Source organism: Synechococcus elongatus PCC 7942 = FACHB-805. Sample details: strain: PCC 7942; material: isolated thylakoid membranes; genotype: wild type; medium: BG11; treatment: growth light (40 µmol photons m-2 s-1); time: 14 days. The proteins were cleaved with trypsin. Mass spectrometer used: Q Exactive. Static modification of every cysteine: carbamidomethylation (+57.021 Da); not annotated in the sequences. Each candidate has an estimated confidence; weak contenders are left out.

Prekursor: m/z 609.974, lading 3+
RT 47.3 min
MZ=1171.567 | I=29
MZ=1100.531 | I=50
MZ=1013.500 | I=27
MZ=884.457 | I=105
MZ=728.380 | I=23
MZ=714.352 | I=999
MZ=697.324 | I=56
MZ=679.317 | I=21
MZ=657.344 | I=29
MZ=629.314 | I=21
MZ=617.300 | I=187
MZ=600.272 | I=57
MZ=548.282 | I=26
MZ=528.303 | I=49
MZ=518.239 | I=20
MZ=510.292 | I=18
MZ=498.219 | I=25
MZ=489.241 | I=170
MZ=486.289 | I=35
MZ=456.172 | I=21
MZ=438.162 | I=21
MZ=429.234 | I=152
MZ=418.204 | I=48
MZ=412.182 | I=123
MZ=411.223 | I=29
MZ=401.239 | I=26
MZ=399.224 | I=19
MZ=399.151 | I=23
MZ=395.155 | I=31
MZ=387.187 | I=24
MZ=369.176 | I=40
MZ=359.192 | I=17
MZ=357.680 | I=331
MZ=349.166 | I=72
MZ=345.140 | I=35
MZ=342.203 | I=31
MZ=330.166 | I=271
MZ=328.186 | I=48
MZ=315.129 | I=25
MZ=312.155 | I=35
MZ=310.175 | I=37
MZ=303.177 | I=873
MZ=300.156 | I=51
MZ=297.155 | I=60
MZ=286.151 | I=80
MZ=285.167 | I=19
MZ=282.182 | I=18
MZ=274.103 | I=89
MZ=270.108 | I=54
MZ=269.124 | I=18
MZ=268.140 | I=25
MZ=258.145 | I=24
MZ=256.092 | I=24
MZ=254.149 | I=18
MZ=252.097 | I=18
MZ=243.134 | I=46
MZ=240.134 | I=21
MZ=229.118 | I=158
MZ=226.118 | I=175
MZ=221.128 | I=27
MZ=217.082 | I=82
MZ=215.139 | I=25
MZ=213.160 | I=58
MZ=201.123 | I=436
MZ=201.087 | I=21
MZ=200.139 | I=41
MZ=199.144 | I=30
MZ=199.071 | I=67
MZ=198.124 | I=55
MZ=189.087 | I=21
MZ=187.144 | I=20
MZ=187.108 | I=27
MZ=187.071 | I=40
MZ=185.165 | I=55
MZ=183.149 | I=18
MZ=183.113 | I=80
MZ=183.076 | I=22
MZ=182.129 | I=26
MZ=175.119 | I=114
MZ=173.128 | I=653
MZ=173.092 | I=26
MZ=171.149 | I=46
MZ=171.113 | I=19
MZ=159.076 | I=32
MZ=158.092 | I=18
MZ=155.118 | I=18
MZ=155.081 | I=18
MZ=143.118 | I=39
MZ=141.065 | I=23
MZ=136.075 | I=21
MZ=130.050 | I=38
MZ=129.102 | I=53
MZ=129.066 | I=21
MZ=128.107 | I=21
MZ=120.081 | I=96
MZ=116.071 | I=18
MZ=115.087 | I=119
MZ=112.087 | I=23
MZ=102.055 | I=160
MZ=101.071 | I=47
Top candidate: SLEVVEASEGLPQADQR 99%
Monoisotopic mass: 1826.9010 Da | Bond coverage: 14 of 16 | Source protein: Uncharacterized protein (Synpcc7942_0843, Q31PZ5) | Location: 74-90 | Specificity: one end was not made by the enzyme | Order not fixed by the main ion series: S1-L2, G10-L11
Annotated peaks:
101.07,immonium Q
102.06,immonium E
112.09,immonium R-17
141.07,internal AS-18
143.12,internal GL-28
158.09,y1-17
159.08,internal AS
171.11,internal GL
171.15,internal VV-28
173.09,internal EA-28
173.13,a2
175.12,y1
183.08,internal EA-18
183.11,b2-18
187.07,internal EG
189.09,internal SE-28
198.12,internal PQ-28
199.07,internal SE-18
199.14,internal VV
201.09,internal EA
201.12,b2
215.14,internal LE-28
217.08,internal SE
226.12,internal PQ
229.12,internal EV
243.13,internal LE
256.09,internal SEG-18
274.10,internal SEG
285.17,y2-18
286.15,y2-17
297.16,internal PQA
300.16,internal VEA
303.18,y2
310.18,internal EVV-18
312.16,b3-18
315.13,internal QAD
328.19,internal EVV
330.17,b3
342.20,internal LEV
345.14,internal ASEG
349.17,y6-17^2
357.68,y6^2
387.19,internal VEAS
399.22,internal VVEA
401.24,a4
411.22,b4-18
412.18,internal PQAD
418.20,y3
429.23,b4
489.24,y4
510.29,b5-18
528.30,b5
600.27,y5-17
617.30,y5
657.34,b6
697.32,y6-17
714.35,y6
728.38,b7
884.46,y8
1013.50,y9
1100.53,y10
1171.57,y11